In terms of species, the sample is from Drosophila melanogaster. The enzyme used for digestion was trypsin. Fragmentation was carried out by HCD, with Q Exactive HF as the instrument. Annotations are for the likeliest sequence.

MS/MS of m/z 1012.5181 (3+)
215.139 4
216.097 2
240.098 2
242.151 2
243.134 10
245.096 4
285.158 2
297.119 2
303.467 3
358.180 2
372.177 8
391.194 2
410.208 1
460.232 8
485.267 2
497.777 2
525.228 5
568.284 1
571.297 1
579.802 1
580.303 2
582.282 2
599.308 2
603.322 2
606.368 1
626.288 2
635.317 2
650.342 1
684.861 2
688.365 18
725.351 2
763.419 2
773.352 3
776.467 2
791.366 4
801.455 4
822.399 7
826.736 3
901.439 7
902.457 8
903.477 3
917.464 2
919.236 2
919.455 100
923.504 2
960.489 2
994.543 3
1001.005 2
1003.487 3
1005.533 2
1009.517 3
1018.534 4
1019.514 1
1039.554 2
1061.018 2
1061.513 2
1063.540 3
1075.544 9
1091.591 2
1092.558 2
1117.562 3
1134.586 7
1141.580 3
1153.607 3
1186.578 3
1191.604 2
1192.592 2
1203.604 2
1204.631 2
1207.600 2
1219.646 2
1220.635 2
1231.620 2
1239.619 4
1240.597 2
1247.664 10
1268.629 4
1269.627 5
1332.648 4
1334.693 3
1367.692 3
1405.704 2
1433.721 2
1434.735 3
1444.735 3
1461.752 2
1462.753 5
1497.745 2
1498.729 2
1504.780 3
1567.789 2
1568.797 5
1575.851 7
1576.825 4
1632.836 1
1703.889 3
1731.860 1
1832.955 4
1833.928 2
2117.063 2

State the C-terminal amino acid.
Lysine, K.

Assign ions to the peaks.
725.351 (y6), 822.399 (y7 +P), 919.455 (y8 +P), 460.232 (y8++), 1018.534 (y9 +V), 1075.544 (y10 +G), 1203.604 (y11 +Q), 1332.648 (y12 +E), 1461.752 (y26++), 243.134 (b2 +IE), 372.177 (b3 +E), 485.267 (b4 +I), 599.308 (b5 +N), 1063.540 (b9), 1134.586 (b10 +A), 1247.664 (b11 +I), 1334.693 (b12 +S), 1462.753 (b13 +Q), 1575.851 (b14 +L), 1703.889 (b15 +Q), 1832.955 (b16 +E), 1009.517 (b18++ +QG), 2117.063 (b19 +V), 901.439 (y8-H2O), 1186.578 (y11-NH3), 582.282 (b5-NH3), 1117.562 (b10-NH3), 1444.735 (b13-H2O), 1001.005 (b18-NH3++), 215.139 (a2), 216.097 (int SQ), 242.151 (int QL), 285.158 (int QGV), 410.208 (int PPTN)

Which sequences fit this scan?
IEEINLDVHAISQLQEQGVPPTNDTFK [0.99]

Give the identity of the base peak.
The ion observed at m/z 919.455 is y8. It represents the last 8 residues (PPTNDTFK), charge 1+.

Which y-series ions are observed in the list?
y6, y7, y8, y9, y10, y11, y12 and y26.

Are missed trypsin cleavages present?
No, none.

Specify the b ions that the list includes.
b2, b3, b4, b5, b9, b10, b11, b12, b13, b14, b15, b16, b18 and b19.